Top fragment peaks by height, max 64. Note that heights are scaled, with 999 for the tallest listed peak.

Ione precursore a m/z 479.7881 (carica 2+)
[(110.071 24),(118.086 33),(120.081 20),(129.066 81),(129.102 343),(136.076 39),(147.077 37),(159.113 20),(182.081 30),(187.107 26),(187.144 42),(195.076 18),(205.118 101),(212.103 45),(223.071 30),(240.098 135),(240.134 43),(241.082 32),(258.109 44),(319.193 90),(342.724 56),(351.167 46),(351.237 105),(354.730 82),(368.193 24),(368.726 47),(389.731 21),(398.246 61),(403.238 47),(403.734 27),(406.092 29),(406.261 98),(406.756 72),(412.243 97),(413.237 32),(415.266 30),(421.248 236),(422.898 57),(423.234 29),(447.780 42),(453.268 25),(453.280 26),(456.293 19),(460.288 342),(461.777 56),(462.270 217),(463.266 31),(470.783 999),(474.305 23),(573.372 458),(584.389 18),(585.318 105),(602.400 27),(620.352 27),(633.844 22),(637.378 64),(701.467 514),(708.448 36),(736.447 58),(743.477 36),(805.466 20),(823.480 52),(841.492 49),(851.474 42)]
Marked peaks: 118.086: y(1), 205.118: y(2), 460.288: y(4), 573.372: y(5), 701.467: y(6), 351.237: y(6)++, 415.266: y(7)++, 258.109: b(2), 841.492: b(7), 421.248: b(7)++, 187.107: y(2)-H2O, 342.724: y(6)-NH3++, 406.261: y(7)-H2O++, 406.756: y(7)-NH3++, 240.098: b(2)-H2O, 241.082: b(2)-NH3, 368.193: b(3)-H2O, 637.378: b(5)-H2O, 319.193: b(5)-H2O++, 736.447: b(6)-H2O, 368.726: b(6)-H2O++, 823.480: b(7)-H2O, 412.243: b(7)-H2O++, 470.783: prec-H2O++, 456.293: int IRVS
Putative peptide: EQKIRVSV, 99%
Modifications: none
Precursor mass error: +1.0 ppm
Cleavages seen: 6 of 7
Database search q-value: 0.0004
Taxon: Homo sapiens
Residues the ladder does not order: R5-V6

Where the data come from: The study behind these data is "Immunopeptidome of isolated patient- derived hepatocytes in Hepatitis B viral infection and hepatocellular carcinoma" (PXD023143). Source organism: Homo sapiens. Experimental condition: extract: HLA-I bound peptides (immunoprecipitation). No protease step here; the peptides were measured undigested. Instrument and fragmentation method: Orbitrap Fusion Lumos, HCD.